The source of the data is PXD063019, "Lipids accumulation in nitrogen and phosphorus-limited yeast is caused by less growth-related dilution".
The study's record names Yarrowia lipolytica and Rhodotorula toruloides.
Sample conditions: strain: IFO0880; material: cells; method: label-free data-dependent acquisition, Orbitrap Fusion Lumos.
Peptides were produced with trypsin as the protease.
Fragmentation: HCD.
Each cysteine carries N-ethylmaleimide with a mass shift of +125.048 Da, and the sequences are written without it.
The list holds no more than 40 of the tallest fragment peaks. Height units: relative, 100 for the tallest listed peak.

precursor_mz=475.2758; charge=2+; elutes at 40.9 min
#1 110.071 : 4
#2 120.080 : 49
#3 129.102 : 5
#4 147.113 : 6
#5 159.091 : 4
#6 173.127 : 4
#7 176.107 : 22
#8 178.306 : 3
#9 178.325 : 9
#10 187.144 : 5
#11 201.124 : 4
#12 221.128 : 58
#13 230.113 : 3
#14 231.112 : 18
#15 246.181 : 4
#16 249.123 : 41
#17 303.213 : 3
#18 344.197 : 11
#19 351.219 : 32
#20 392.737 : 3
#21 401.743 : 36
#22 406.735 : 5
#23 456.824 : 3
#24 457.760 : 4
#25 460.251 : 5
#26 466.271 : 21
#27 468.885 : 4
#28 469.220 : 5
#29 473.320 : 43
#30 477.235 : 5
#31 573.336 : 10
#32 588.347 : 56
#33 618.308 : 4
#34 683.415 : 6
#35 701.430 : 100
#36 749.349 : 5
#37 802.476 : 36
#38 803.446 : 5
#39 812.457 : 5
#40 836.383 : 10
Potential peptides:
- FTLDGIRK, very strong
Mass error: -2.3 ppm; Intensity explained: 81%; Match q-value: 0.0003; Measured neutral mass: 948.537 Da; Order not shown by the fragments: G5-I6
Ion assignments:
#1 110.071 : 4 (none)
#2 120.080 : 49 (immonium F)
#3 129.102 : 5 (y1-H2O)
#4 147.113 : 6 (y1)
#5 159.091 : 4 (none)
#6 173.127 : 4 (none)
#7 176.107 : 22 (none)
#8 178.306 : 3 (none)
#9 178.325 : 9 (none)
#10 187.144 : 5 (none)
#11 201.124 : 4 (none)
#12 221.128 : 58 (a2)
#13 230.113 : 3 (none)
#14 231.112 : 18 (b2-H2O)
#15 246.181 : 4 (none)
#16 249.123 : 41 (b2)
#17 303.213 : 3 (y2)
#18 344.197 : 11 (b3-H2O)
#19 351.219 : 32 (y6++)
#20 392.737 : 3 (y7-H2O++)
#21 401.743 : 36 (y7++)
#22 406.735 : 5 (none)
#23 456.824 : 3 (none)
#24 457.760 : 4 (none)
#25 460.251 : 5 (none)
#26 466.271 : 21 (parent-H2O++)
#27 468.885 : 4 (none)
#28 469.220 : 5 (none)
#29 473.320 : 43 (y4)
#30 477.235 : 5 (b4)
#31 573.336 : 10 (none)
#32 588.347 : 56 (y5)
#33 618.308 : 4 (none)
#34 683.415 : 6 (y6-H2O)
#35 701.430 : 100 (y6)
#36 749.349 : 5 (none)
#37 802.476 : 36 (y7)
#38 803.446 : 5 (b7)
#39 812.457 : 5 (none)
#40 836.383 : 10 (none)